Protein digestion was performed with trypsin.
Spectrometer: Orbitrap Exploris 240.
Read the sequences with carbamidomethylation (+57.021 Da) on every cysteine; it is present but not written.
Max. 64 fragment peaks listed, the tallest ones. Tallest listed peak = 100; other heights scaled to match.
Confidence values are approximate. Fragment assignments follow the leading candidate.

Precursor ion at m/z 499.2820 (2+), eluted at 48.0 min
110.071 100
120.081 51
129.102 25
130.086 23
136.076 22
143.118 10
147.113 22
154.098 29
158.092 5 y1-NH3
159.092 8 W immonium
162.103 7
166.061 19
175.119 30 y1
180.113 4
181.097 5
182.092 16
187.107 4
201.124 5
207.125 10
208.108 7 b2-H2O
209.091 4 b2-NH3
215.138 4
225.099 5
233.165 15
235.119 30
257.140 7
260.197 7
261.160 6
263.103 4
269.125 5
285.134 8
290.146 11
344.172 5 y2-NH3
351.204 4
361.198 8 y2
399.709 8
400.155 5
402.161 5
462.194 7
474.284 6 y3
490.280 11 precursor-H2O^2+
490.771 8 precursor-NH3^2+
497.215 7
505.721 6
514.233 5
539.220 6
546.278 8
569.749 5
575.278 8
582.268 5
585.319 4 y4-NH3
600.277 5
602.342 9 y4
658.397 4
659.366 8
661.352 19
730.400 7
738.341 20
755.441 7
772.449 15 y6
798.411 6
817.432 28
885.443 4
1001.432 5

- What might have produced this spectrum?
  QPGLQIWR, probability 0.99

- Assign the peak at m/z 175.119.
  That peak, m/z 175.119, is y1: the last residue (R), charge 1+.

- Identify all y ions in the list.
  y1, y2, y3, y4 and y6.

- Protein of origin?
  Gelsolin (GSN, A0A5F9DBJ1), residues 14 to 21 (not unique: other genes encoding it, 1).

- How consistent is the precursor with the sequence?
  theoretical_mz=499.2825; error=-1.1 ppm.